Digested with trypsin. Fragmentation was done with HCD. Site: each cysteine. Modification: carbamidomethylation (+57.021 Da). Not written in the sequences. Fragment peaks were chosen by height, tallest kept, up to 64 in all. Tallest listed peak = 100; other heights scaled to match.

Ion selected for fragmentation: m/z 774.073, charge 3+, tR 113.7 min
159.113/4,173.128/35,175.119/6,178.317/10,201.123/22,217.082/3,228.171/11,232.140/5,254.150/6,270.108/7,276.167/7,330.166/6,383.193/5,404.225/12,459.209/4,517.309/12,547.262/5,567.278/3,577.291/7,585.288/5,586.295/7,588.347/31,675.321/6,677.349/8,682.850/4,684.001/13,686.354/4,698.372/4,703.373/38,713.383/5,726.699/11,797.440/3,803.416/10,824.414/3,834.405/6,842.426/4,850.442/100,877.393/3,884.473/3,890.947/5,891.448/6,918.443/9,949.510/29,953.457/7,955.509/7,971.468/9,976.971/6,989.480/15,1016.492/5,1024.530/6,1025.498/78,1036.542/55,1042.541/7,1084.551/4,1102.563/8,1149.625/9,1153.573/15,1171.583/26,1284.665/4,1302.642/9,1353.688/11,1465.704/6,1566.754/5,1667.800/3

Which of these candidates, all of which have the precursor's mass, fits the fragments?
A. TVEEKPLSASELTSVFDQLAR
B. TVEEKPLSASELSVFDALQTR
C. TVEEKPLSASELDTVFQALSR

B, that is, TVEEKPLSASELSVFDALQTR. Matches among the b and y ions: 13 for A, 21 for B and 13 for C.

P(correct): 99%
Peak labels:
* 850.442 = y7
* 1036.542 = y9
* 703.373 = y6
* 173.128 = a2
* 588.347 = y5
* 949.510 = y8
* 1171.583 = b11
* 201.123 = b2
* 1153.573 = b11-H2O
* 517.309 = y4
* 404.225 = y3
* 1353.688 = b13-H2O
* 1149.625 = y10
* 677.349 = b13-H2O²⁺
* 1042.541 = b10
* 577.291 = b11-H2O²⁺
* 276.167 = y2
* 955.509 = b9
* 586.295 = b11²⁺
* 175.119 = y1
* 1024.530 = b10-H2O
* 330.166 = b3
* 585.288 = internal PLSASE
* 686.354 = b13²⁺
* 459.209 = b4
* 1284.665 = b12
* 884.473 = b8
* 797.440 = b7
* 217.082 = internal SE